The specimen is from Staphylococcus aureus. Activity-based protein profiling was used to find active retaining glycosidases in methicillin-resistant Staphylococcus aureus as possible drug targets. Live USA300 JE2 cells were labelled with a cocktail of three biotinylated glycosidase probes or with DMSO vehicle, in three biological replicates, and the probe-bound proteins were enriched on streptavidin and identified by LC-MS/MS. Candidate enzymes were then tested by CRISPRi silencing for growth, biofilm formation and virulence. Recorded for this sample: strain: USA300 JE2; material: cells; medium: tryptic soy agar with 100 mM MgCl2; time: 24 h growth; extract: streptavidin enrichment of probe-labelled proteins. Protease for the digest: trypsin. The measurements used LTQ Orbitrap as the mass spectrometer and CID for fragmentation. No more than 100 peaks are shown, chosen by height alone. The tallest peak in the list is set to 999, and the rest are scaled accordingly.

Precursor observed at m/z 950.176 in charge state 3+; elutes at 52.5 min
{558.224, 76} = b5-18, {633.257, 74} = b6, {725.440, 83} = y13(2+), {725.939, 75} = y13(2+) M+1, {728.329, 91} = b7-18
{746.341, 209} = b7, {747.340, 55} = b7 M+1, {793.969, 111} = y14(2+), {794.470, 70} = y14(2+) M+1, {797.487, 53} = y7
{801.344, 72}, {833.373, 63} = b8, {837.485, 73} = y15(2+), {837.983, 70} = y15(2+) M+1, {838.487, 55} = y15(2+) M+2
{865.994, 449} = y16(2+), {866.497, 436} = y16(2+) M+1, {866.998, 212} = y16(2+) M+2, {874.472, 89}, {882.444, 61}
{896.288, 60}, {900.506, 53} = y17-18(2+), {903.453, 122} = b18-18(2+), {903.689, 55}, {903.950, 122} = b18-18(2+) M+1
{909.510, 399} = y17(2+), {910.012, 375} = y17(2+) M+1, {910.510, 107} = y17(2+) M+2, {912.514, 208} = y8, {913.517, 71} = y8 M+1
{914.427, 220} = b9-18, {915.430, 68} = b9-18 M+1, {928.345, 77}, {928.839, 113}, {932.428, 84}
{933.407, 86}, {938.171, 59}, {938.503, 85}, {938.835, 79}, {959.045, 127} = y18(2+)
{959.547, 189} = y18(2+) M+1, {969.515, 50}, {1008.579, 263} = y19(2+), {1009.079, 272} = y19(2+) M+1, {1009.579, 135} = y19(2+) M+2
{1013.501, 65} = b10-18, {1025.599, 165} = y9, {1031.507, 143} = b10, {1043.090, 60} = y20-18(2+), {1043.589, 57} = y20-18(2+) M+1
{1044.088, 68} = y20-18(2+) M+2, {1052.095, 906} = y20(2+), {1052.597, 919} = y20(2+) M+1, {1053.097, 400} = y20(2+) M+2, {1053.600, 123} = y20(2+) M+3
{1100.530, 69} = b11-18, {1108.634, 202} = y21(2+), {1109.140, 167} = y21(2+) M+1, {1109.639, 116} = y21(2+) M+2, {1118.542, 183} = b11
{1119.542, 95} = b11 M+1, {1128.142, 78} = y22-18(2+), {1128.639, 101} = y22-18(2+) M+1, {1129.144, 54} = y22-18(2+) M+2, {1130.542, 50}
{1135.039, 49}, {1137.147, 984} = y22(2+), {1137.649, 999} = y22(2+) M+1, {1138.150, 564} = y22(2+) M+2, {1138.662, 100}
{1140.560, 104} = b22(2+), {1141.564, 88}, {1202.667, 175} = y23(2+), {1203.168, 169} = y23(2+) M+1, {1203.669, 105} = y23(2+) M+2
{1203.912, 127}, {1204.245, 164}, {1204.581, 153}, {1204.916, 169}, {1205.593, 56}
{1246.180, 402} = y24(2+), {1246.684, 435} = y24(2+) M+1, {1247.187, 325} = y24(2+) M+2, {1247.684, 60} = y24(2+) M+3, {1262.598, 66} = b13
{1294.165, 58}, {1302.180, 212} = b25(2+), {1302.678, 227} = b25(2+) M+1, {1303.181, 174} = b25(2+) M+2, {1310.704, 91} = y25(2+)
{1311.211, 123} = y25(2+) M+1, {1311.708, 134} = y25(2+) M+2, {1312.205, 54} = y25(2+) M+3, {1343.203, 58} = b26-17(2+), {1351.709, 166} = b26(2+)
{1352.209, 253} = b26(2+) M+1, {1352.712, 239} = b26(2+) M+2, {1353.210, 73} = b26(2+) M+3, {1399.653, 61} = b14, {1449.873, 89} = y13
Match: DLESMGISVVSGSHPLTLLDNNPIIVK
Confidence in the match: 99%
Mods: none | Molecular formula: C125H210N32O41S | Calculated mass: 2847.5052 Da | Intensity explained: 89% | Order taken from the database: D1-L2, P15-L18, P23-I25